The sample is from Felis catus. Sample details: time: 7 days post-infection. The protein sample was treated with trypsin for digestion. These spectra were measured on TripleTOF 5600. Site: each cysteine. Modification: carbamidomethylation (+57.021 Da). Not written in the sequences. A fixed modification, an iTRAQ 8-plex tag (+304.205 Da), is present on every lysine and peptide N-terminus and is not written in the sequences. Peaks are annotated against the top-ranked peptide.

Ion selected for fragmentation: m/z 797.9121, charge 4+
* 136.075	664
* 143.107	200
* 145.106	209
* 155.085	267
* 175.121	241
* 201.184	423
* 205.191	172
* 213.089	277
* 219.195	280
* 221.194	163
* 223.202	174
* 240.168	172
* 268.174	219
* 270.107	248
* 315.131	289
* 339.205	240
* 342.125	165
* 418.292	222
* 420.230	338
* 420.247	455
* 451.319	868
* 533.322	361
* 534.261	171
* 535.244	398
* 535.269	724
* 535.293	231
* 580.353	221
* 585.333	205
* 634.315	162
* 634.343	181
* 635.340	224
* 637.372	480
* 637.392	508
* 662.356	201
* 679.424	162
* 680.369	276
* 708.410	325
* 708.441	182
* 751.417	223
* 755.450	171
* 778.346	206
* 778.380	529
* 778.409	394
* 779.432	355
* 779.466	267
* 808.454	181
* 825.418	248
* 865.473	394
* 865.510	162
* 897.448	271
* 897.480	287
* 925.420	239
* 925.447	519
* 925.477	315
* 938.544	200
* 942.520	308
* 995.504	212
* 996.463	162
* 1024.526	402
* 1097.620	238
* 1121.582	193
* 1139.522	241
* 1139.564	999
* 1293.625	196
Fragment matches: 136.075 = immonium Y | 270.107 = internal DPG | 315.131 = internal QDA | 339.205 = internal PGLA | 420.247 = b1 | 451.319 = y1 | 535.269 = b2 | 580.353 = y2 | 634.343 = b3 | 637.392 = y3 | 708.410 = y4 | 778.380 = b5 | 779.466 = y5 | 925.447 = b6 | 925.477 = y6-NH3 | 942.520 = y6 | 1024.526 = b7 | 1139.564 = b8 | 1293.625 = b10
Candidate peptides:
1. DDVSGFVDPGLAVQDAQDLYAAGEK (0.99)
Mass error: +1.8 ppm | Intensity explained: 43% | Backbone bonds with an ion: 14 of 24 | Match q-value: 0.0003 | Taxon: Felis catus | Observed mass: 3187.619 Da | Order not fixed by the main ion series: S4-G5, P9-G10, L11-L19